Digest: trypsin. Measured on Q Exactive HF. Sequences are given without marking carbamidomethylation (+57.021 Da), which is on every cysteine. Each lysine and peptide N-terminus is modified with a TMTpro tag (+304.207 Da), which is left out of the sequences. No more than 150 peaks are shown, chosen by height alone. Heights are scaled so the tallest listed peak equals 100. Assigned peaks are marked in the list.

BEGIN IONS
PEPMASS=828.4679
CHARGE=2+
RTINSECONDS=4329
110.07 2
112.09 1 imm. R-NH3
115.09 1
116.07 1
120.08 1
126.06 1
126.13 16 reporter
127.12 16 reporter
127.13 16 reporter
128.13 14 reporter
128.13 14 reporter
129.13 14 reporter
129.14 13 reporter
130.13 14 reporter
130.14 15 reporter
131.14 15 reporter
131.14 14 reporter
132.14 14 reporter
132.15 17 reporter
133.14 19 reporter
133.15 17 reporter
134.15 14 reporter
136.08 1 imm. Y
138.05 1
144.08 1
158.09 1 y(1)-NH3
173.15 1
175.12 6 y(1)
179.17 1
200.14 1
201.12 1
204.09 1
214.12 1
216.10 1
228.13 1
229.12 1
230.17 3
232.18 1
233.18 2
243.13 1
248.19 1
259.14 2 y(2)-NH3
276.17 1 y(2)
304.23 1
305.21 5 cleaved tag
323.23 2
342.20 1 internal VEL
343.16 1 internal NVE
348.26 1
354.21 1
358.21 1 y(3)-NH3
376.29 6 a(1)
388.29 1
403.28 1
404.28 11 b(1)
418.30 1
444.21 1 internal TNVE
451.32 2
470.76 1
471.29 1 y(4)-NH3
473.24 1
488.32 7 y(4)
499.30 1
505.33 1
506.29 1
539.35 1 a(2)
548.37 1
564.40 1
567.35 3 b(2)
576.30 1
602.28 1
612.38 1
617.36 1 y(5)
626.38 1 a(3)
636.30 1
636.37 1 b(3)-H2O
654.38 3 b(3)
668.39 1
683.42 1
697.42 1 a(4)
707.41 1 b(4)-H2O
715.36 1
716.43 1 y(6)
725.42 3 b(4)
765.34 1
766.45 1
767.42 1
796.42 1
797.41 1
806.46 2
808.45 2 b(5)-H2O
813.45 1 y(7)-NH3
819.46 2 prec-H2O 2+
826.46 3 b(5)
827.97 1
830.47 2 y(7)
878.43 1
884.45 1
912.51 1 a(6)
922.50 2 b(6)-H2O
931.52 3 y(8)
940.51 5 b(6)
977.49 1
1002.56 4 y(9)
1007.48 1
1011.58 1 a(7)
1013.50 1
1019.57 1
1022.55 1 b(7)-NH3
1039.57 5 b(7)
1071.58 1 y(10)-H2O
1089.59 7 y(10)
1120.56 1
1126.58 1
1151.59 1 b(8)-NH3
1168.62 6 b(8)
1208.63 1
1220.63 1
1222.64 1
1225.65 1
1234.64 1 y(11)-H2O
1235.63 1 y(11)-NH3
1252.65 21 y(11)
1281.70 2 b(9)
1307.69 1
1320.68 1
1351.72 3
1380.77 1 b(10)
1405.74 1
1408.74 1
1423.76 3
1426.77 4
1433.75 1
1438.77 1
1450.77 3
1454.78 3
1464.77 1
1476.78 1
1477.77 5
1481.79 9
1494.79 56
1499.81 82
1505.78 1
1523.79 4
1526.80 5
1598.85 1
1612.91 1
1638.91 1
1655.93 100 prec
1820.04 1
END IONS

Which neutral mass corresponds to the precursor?
1654.921 Da, where the mass equals 2 times (m/z − 1.00728).

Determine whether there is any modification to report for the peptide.
No modifications to list.

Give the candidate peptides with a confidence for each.
VYSATNVELVTR
Reliability: 99%

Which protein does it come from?
Ankyrin repeat domain 13 family, member D (Predicted) (Ankrd13d, A6HYX0), residues 267 to 278.

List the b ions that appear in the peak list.
b1, b2, b3, b4, b5, b6, b7, b8, b9 and b10.

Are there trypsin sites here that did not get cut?
There are none.

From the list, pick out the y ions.
y1, y2, y4, y5, y6, y7, y8, y9, y10 and y11.